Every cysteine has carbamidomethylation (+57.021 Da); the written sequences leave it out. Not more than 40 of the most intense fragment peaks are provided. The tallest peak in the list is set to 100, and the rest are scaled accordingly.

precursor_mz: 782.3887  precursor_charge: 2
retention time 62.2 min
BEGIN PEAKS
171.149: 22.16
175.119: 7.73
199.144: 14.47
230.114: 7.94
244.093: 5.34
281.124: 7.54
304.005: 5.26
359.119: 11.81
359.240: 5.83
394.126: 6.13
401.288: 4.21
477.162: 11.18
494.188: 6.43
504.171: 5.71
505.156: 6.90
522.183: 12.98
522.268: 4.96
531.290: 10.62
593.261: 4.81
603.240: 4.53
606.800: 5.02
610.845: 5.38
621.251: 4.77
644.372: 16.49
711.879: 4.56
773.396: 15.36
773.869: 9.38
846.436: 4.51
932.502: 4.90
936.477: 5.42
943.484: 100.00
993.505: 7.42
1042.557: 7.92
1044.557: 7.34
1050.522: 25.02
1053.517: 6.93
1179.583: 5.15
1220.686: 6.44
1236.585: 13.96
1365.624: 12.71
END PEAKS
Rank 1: VVEGEGGYELGDLAR (very strong, 99%)
Modified residues: none | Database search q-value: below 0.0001 | Measured neutral mass: 1562.763 Da
Explained peaks:
y1+ 175.119
y3+ 359.240
y5+ 531.290
y6+ 644.372
y8+ 936.477
y9+ 993.505
y10+ 1050.522
y12+ 1236.585
y13+ 1365.624
b2+ 199.144
a2+ 171.149
precursor-NH3++ 773.869
Likely also present: QDDYVPSDQDLLR (2+), giving b2+ 244.093, b3+ 359.119, y3+ 401.288, b4+ 522.183, b5+ 621.251, y7+ 846.436, y8+ 943.484, y9+ 1042.557

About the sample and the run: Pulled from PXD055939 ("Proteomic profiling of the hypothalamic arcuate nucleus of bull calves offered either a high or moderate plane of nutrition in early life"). Taxonomy: Bos taurus. Recorded for this sample: material: hypothalamic arcuate nucleus. Protein digestion was performed with trypsin. Instrument and fragmentation method: Q Exactive HF, HCD.